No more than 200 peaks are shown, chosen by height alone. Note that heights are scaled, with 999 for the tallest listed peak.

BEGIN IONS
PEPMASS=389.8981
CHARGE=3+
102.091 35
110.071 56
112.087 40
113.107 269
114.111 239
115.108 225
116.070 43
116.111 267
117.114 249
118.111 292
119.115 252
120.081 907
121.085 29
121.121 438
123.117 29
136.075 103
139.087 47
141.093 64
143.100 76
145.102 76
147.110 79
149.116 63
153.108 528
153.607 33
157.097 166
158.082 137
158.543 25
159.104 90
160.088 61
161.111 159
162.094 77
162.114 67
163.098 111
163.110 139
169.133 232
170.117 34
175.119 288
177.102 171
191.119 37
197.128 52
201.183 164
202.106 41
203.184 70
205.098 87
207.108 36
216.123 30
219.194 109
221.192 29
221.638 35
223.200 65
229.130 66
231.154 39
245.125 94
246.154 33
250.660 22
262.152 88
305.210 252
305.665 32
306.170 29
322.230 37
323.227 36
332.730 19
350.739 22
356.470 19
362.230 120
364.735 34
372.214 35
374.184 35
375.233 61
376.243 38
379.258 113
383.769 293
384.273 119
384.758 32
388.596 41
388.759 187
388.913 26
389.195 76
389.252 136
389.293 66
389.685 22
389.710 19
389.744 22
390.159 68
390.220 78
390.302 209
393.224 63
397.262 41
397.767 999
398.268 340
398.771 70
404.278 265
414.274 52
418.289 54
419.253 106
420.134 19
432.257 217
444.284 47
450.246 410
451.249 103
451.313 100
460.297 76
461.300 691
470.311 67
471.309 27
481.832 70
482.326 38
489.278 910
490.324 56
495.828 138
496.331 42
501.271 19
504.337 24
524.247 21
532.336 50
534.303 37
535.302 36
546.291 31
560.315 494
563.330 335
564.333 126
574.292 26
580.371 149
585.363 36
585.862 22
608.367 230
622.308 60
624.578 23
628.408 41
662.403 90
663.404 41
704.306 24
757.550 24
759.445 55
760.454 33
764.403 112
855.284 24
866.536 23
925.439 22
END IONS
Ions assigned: y1+ (175.119), y2+ (262.152), y3+ (375.233), y4+ (432.257), y5+ (489.278), y6+ (560.315), y8+ (764.403), b1+ (404.278), b2+ (461.300), b3+ (608.367), y2-NH3+ (245.125), a3+ (580.371), immonium R-NH3 (112.087), whole tag (305.210), reporter ion (113.107), reporter ion (114.111), reporter ion (115.108), reporter ion (116.111), reporter ion (117.114), reporter ion (118.111), reporter ion (119.115), reporter ion (121.121)
Assignment: [iTRAQ8plex]-VGFAGGLSR - firm
PTMs: an iTRAQ 8-plex tag on the N-terminus
Theoretical neutral mass: 1166.6715 Da
Intensity explained: 36%
Protein match: Uncharacterized protein (PHATRDRAFT_45624, B7FYB3)
Protein positions: 101-109
Protein's organism: Phaeodactylum tricornutum
Measured neutral mass: 1166.672 Da

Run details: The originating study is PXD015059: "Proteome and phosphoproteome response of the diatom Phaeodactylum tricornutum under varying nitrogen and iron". Sample origin: Phaeodactylum tricornutum. The sample: material: cells. For digestion, trypsin was used. Tandem mass spectra were obtained on LTQ Orbitrap Velos.